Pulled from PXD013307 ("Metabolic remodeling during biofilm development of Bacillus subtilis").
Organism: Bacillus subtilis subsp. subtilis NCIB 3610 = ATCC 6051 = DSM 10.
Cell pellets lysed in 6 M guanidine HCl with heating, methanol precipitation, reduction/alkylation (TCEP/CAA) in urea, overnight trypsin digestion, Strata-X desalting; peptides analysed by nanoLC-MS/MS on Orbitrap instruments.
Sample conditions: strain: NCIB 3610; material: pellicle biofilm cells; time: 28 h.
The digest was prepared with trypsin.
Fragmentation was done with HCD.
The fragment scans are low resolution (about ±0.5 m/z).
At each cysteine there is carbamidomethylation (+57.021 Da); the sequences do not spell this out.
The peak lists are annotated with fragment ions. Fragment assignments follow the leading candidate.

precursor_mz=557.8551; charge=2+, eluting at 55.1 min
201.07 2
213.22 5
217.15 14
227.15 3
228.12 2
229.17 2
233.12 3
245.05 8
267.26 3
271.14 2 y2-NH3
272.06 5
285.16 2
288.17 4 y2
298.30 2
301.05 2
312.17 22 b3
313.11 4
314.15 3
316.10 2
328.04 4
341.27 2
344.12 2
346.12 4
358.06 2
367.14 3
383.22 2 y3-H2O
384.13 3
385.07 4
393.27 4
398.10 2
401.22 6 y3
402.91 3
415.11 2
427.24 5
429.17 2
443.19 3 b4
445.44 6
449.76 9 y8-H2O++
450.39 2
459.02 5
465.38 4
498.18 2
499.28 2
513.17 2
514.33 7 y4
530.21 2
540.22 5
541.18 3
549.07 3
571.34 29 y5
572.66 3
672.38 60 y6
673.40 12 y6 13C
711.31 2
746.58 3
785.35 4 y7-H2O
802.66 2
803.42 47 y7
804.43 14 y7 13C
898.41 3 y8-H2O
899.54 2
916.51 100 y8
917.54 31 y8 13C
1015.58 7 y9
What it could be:
#1 VVLMTGLLLR (prob. 0.99)
Explained intensity: 70%
Bonds covered: 8 of 9
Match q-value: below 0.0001
Taxon: Bacillus subtilis
Stretches of unproven order: L9-R10